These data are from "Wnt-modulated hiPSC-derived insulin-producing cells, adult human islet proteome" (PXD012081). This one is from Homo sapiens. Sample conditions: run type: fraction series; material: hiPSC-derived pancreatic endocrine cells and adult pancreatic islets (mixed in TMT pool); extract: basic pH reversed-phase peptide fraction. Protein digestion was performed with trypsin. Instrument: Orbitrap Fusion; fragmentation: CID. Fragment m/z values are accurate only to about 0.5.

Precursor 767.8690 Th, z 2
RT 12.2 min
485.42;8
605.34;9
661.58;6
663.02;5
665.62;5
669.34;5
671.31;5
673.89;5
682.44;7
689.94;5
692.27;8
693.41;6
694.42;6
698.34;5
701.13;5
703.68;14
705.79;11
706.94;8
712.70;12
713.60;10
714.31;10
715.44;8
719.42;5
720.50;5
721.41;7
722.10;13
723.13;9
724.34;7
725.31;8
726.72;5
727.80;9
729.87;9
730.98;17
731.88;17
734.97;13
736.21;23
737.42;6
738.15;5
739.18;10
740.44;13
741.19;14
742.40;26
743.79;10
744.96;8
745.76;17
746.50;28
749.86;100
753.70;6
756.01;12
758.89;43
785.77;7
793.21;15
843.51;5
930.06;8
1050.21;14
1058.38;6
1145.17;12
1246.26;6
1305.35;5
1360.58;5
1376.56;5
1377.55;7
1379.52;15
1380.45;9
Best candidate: (tmt)-C(cam)SQSTPC(cam)PVNR
Chance of being right: 99%
Other contenders: none close
PTMs: a TMT 6/10/11-plex tag on the N-terminus, carbamidomethylation on C1 and carbamidomethylation on C7
Monoisotopic mass: 1533.7231 Da
Precursor error: +0.2 ppm
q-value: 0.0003
Precursor neutral mass: 1533.723 Da
Assigned peaks:
605.34: b3
692.27: b4
725.31: y6-NH3
742.40: y6
758.89: precursor-H2O²⁺
793.21: b5
930.06: y8
1050.21: b7
1058.38: y9
1145.17: y10
1246.26: b9
1360.58: b10